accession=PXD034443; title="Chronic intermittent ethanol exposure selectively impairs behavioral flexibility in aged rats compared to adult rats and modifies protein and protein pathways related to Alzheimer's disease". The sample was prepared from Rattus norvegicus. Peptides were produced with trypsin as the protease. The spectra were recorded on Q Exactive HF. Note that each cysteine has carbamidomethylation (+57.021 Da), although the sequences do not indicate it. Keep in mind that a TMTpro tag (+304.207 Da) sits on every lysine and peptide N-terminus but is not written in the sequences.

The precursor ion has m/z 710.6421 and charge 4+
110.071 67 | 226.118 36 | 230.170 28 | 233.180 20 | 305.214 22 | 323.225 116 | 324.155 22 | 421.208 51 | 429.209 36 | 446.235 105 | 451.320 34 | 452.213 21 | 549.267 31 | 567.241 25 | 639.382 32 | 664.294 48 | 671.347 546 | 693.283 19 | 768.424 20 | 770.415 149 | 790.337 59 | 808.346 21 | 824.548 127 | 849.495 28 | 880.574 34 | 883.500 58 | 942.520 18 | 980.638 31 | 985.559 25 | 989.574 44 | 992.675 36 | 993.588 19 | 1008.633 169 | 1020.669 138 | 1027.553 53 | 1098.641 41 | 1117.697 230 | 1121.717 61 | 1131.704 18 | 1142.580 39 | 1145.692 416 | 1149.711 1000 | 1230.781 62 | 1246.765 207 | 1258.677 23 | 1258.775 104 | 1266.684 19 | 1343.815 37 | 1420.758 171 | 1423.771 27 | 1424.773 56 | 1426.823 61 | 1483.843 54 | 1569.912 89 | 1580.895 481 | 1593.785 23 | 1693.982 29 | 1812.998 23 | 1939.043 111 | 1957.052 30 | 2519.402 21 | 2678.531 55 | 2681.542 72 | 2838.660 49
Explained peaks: y4 446.235, y6 671.347, y7 770.415, y8 883.500, y10 1027.553, y11 1142.580, y15 1593.785, b2 824.548, b4 1020.669, b5 1149.711, b6 1246.765, b7 1343.815, b9 1569.912, b10^2 849.495, b11 1812.998, b13 1957.052, y4-17 429.209, b5-18 1131.704, b13-18 1939.043, a4 992.675, a5 1121.717, int. PQ 226.118, int. EPP 324.155, int. EPPP 421.208, int. PPEQ 452.213, int. PPPEQ 549.267, int. PPEQN[+0.9840] 567.241, int. PPPEQN[+0.9840] 664.294, tag ion 305.214
Proposed peptide: SKPVEPPPEQN[+0.9840]GSIVPQPSSR [high]
Modifications: deamidation on N11; Calculated monoisotopic mass: 2838.5373 Da; Share of listed intensity explained: 54%; Bonds covered: 12 of 20; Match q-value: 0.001; From protein: Synaptosomal-associated protein 29 (Snap29, Q9Z2P6); Residues: 125-145; Measured neutral mass: 2838.539 Da; Order taken from the database: S1-K2, P3-V4, P8-E9, G12-S13, P16-Q17, P18-R21